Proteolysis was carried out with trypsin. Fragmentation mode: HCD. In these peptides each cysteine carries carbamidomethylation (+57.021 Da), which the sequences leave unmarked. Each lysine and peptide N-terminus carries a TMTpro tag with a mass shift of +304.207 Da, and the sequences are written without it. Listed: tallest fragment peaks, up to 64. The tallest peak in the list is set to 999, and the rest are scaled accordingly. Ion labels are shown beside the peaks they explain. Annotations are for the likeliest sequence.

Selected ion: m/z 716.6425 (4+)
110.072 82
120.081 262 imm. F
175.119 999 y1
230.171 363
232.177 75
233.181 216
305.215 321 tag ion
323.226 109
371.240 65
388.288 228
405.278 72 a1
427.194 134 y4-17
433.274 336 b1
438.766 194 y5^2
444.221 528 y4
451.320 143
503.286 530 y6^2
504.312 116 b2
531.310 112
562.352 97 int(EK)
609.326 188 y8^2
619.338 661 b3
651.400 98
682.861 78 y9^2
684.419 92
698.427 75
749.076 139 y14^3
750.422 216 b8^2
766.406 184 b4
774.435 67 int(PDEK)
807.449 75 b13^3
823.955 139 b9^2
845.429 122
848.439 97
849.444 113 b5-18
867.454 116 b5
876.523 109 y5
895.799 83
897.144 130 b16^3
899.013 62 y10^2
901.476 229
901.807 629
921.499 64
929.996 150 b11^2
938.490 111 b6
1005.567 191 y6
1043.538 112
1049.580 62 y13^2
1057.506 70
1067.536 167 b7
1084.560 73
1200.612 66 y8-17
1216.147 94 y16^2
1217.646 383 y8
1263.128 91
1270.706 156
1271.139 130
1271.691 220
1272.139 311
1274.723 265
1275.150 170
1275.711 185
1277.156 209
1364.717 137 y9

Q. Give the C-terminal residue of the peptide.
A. R (arginine).

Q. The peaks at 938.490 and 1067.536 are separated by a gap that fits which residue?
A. Spacing 129.046 -> glutamate (E), residue mass 129.043.

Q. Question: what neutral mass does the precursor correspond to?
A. From (m/z − 1.00728) × 4 we get 2862.541 Da.

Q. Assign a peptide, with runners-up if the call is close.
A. QADFTAEKFPDEKPGDR (99%)

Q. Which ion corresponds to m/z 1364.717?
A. Ion y9 is the peak at m/z 1364.717: the last 9 residues (FPDEKPGDR), charge 1+.

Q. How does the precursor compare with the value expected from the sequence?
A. Referenced to the computed m/z of 716.6406, the error is +2.6 ppm.

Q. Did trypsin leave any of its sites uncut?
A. Count: 1. Location: after K8.

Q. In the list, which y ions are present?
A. y1, y4, y5, y6, y8, y9, y10, y13, y14 and y16.